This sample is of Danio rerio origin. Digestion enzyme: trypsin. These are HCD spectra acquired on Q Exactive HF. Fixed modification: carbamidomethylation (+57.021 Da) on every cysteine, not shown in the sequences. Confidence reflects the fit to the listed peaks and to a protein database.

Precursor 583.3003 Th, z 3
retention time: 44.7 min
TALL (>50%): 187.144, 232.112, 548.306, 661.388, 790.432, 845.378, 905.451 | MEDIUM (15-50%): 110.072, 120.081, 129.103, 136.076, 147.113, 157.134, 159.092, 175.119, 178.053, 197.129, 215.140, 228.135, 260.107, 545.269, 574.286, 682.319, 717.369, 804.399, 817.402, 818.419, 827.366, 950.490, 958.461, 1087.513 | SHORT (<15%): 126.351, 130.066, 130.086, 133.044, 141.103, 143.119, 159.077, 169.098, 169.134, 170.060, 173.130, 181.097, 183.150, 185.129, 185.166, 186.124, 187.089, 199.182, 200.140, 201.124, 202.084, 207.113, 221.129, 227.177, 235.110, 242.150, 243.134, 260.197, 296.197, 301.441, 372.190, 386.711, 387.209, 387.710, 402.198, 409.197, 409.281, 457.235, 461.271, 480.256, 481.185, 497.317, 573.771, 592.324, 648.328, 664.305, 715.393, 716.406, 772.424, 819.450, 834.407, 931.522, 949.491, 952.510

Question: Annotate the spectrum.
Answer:
147.11: y1+
260.20: y2+
461.27: y4+
548.31: y5+
661.39: y6+
790.43: y7+
185.13: b2+
480.26: b5+
682.32: b7+
845.38: b8+
958.46: b9+
1087.51: b10+
129.10: y1-H2O+
130.09: y1-NH3+
772.42: y7-H2O+
386.71: y7-H2O++
387.21: y7-NH3++
664.31: b7-H2O+
827.37: b8-H2O+
157.13: a2+
402.20: internal ISSN
110.07: imm H
136.08: imm Y

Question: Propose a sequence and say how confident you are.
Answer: LASAHDSYIEISSNIK
Probability: 99%

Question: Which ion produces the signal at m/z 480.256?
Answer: You are looking at b5+ at m/z 480.256, which corresponds to the first 5 residues (LASAH), charge 1+.

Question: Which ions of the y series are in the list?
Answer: y1, y2, y4, y5, y6 and y7.